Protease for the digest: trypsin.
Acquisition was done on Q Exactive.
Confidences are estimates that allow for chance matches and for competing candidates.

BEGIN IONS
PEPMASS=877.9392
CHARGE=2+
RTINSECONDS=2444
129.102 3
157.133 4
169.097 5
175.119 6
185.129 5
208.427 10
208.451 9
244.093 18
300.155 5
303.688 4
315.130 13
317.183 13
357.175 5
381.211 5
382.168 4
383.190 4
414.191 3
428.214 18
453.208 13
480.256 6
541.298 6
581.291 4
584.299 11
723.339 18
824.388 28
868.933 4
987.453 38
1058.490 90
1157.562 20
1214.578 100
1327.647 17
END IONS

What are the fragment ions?
- 175.119: y1
- 480.256: y4
- 723.339: y7
- 824.388: y8
- 987.453: y9
- 1058.490: y10
- 1157.562: y11
- 1214.578: y12
- 185.129: b2
- 300.155: b3
- 428.214: b4
- 541.298: b5
- 581.291: b6-NH3
- 157.133: a2
- 868.933: precursor-H2O 2+
- 244.093: int DQ
- 315.130: int ADQ
- 357.175: int DQL

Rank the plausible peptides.
LADQLGVAYTGGETGFR [firm]

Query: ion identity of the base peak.
That's y12 at m/z 1214.578, in other words the last 12 residues (GVAYTGGETGFR), charge 1+.

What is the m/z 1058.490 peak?
m/z 1058.490 = y10; the last 10 residues (AYTGGETGFR), charge 1+.